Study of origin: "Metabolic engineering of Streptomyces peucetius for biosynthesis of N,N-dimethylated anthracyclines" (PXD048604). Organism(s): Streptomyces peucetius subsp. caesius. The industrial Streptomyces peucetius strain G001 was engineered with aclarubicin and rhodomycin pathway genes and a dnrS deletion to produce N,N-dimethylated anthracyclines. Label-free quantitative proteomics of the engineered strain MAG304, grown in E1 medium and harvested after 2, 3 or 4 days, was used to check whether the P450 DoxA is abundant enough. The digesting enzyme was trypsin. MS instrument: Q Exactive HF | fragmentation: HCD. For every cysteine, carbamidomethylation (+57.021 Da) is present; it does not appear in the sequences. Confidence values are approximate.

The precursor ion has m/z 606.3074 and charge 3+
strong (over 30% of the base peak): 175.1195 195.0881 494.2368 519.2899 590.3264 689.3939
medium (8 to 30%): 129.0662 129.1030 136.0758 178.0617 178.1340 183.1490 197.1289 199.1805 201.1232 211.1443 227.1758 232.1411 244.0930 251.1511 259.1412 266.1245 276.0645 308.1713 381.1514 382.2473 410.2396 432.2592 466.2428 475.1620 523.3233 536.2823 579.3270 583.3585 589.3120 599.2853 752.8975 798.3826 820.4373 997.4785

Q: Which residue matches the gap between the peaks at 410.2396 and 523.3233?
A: A difference of 113.0837 is observed; it matches leucine or isoleucine (L/I), residue mass 113.0841.

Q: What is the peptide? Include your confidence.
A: AGAPILCDAQMVASGVTR - very high

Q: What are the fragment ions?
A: b(2) (129.0662), y(1) (175.1195), int. PI-CO (183.1490), int. IL-CO (199.1805), int. VT (201.1232), int. PI (211.1443), int. IL (227.1758), y(2)-NH3 (259.1412), int. CD (276.0645), a(5) (382.2473), b(5) (410.2396), y(4) (432.2592), y(9)-NH3++ (466.2428), int. CDAQ (475.1620), y(5) (519.2899), b(6) (523.3233), y(6) (590.3264), int. PILCD (599.2853), y(7) (689.3939), b(8) (798.3826), y(8) (820.4373), b(10) (997.4785)